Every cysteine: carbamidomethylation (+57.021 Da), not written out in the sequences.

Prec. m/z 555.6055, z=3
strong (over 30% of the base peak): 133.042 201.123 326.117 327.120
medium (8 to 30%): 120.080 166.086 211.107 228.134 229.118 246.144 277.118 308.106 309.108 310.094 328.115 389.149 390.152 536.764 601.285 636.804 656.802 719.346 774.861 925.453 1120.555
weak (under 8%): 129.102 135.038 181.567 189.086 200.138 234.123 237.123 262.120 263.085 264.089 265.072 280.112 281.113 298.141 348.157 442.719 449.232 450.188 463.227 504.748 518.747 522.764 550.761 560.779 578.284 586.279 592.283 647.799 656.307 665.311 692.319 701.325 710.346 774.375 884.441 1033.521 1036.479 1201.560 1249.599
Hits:
1. VQTSESGLRGHFEAF (prob. 90%)
Modifications: none | Explained intensity: 19% | Source protein: Heterogeneous nuclear ribonucleoprotein A0 (HNRNPA0, Q13151) | Measured neutral mass: 1663.795 Da | Termini: one end was not made by the enzyme
Matched peaks: Imm-F at 120.080; y1 at 166.086; b2 at 228.134; y13++ at 719.346; b2-NH3 at 211.107; y14-NH3++ at 774.861; y10 at 1120.555; y2 at 237.123; y3-H2O at 348.157; a2 at 200.138; y11 at 1249.599; y14-H2O++ at 774.375; y9 at 1033.521; y10++ at 560.779

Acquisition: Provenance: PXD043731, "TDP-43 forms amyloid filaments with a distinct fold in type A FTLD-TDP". The sample comes from Homo sapiens. Proteolysis was carried out with chymotrypsin. Acquisition details: instrument Orbitrap Eclipse, fragmentation HCD.